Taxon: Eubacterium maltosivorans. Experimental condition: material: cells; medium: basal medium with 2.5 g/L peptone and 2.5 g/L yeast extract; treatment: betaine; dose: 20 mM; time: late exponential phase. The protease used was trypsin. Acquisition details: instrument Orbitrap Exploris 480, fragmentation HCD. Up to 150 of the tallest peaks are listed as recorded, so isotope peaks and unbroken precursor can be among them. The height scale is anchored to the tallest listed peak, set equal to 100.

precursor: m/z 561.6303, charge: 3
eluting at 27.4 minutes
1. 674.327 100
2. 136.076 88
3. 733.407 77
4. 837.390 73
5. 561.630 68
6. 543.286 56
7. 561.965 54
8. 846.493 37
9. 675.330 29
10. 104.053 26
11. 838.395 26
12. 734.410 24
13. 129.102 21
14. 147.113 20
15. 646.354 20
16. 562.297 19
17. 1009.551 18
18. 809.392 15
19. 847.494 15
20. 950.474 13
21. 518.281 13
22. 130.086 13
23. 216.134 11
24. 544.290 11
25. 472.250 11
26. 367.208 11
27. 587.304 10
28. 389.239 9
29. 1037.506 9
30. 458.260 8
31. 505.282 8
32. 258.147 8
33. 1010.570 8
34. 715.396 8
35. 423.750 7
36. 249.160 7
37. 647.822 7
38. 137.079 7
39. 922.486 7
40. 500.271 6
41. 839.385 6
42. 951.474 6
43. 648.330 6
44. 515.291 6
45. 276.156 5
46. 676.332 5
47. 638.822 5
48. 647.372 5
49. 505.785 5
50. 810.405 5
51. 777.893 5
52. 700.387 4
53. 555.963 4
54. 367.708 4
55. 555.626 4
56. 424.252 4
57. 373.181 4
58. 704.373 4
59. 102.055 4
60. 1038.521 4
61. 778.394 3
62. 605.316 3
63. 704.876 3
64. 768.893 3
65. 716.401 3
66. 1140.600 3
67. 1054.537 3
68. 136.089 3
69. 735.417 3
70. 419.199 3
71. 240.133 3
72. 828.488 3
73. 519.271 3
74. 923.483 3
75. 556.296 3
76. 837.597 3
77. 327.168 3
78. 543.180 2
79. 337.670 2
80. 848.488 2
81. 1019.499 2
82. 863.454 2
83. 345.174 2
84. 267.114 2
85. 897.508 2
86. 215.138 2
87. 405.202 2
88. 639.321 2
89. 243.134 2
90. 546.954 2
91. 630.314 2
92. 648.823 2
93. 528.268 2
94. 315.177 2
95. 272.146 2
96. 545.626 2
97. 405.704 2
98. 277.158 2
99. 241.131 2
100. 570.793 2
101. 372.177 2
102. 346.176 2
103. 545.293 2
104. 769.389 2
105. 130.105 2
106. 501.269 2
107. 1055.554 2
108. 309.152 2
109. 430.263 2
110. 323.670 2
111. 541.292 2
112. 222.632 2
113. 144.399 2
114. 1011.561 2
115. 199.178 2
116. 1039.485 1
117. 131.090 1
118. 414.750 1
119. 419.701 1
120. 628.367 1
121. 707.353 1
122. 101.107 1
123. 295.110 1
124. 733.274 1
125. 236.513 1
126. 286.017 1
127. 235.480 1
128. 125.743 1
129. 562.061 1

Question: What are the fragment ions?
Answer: K immonium = 101.107 | E immonium = 102.055 | M immonium = 104.053 | y_1-H2O = 129.102 | y_1-NH3 = 130.086 | y_1-H2O 13C = 130.105 | y_1-NH3 13C = 131.090 | Y immonium = 136.076 | Y immonium 13C = 137.079 | y_1 = 147.113 | int. EL-CO = 215.138 | int. SK = 216.134 | b_2-NH3 = 241.131 | int. EL = 243.134 | y_2-H2O = 258.147 | int. MY-CO = 267.114 | b_5++ = 272.146 | y_2 = 276.156 | y_2 13C = 277.158 | int. MY = 295.110 | y_5-NH3++ = 315.177 | int. SKE-H2O = 327.168 | b_6++ = 337.670 | int. SKE = 345.174 | y_6++ = 367.208 | y_6++ 13C = 367.708 | int. ELE = 372.177 | b_3 = 373.181 | y_3 = 389.239 | y_7-H2O++ = 414.750 | b_7++ = 419.199 | b_7++ 13C = 419.701 | y_7++ = 423.750 | y_7++ 13C = 424.252 | int. ISKE = 458.260 | b_4 = 472.250 | y_4-H2O = 500.271 | y_4-H2O 13C = 501.269 | y_8++ = 505.282 | y_8++ 13C = 505.785 | a_5 = 515.291 | y_4 = 518.281 | b_5 = 543.286 | b_5 13C = 544.290 | b_5 13C2 = 545.293 | parent-H2O+++ = 555.626 | parent-H2O+++ 13C = 555.963 | parent-H2O+++ 13C2 = 556.296 | parent+++ = 561.630 | parent+++ 13C = 561.965 | parent+++ 13C2 = 562.297 | y_9++ = 570.793 | y_5-H2O = 628.367 | b_11-H2O++ = 638.822 | b_11-H2O++ 13C = 639.321 | b_11++ = 647.822 | b_11++ 13C = 648.330 | b_6 = 674.327 | b_6 13C = 675.330 | b_6 13C2 = 676.332 | b_12++ = 704.373 | b_12++ 13C = 704.876 | y_6-H2O = 715.396 | y_6-H2O 13C = 716.401 | y_6 = 733.407 | y_6 13C = 734.410 | y_6 13C2 = 735.417 | b_13++ = 768.893 | b_13++ 13C = 769.389 | a_7 = 809.392 | y_7-H2O = 828.488 | b_7 = 837.390 | b_7 13C = 838.395 | y_7 = 846.493 | y_7 13C = 847.494 | b_8 = 950.474 | b_8 13C = 951.474 | y_8 = 1009.551 | b_9-H2O = 1019.499 | b_9 = 1037.506 | y_9 = 1140.600

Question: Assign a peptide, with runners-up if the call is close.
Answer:
1. TRDVAMYISKELEK - 99%

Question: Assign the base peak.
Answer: m/z 674.327 is labelled b_6, which refers to the first 6 residues (TRDVAM), charge 1+.

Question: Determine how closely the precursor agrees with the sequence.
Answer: Calculated m/z: 561.6309; error: -1.1 ppm.

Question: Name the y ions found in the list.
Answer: y1, y2, y3, y4, y6, y7, y8 and y9.

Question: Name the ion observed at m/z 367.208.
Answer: That's y_6++ at m/z 367.208, in other words the last 6 residues (SKELEK), charge 2+.